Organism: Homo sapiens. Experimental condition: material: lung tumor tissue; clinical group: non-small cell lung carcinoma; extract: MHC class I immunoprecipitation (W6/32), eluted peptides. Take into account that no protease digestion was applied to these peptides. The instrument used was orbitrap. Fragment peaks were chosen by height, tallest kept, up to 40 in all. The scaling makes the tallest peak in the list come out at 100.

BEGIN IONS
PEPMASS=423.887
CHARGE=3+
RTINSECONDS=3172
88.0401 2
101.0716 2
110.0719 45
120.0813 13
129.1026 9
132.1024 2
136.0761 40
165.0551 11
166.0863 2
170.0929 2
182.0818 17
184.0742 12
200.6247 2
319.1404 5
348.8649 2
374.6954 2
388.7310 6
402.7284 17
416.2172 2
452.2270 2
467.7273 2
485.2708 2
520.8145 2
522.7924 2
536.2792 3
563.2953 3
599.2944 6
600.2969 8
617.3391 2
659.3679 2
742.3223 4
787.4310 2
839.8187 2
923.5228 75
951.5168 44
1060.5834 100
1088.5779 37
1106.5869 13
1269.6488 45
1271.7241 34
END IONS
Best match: SRRLYQFHY
Reliability: very high
Calculated monoisotopic mass: 1268.6414 Da; Order not fixed by the main ion series: S1-R3, L4-Q6
Ions assigned: {"y1": 182.0818, "y2": 319.1404, "b3++": 200.6247, "b6++": 402.7284, "b7": 951.5168, "b8": 1088.5779, "b5-NH3": 659.3679, "b8-NH3++": 536.2792, "a7": 923.5228, "a8": 1060.5834, "precursor": 1269.6488, "immonium Q": 101.0716, "immonium H": 110.0719, "immonium F": 120.0813, "immonium Y": 136.0761}